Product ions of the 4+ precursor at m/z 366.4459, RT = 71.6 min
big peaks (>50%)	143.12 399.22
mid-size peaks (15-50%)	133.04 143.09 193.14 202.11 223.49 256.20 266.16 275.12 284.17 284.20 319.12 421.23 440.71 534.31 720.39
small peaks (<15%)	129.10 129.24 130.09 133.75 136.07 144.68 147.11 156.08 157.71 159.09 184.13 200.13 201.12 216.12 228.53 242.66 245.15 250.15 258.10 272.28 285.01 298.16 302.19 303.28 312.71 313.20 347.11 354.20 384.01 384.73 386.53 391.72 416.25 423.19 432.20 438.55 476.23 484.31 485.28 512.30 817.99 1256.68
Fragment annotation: 399.22 [b3+], 143.12 [a1+], 256.20 [a2+], 440.71 [y6++], 284.17 [y2+], 534.31 [y4+], 421.23 [y3+], 319.12 [int C[+57.0215]W-CO], 275.12 [int HH], 284.20 [b2+], 266.16 [y2-H2O+], 720.39 [y5+], 133.04 [imm(C(cam))], 512.30 [b4+], 159.09 [imm(W)], 432.20 [y6-NH3++], 147.11 [y1+], 130.09 [y1-NH3+], 347.11 [int C[+57.0215]W], 129.10 [y1-H2O+], 484.31 [a4+], 476.23 [y7++]
Peptide: [+57.0215]-LLDIAC[+57.0215]WIHHK
Confidence: likely
Precursor neutral mass: 1461.754 Da

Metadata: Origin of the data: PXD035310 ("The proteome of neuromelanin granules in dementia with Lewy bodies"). The specimen is from Homo sapiens. Proteolytic enzyme: trypsin. Acquisition details: instrument Orbitrap Fusion Lumos, fragmentation HCD.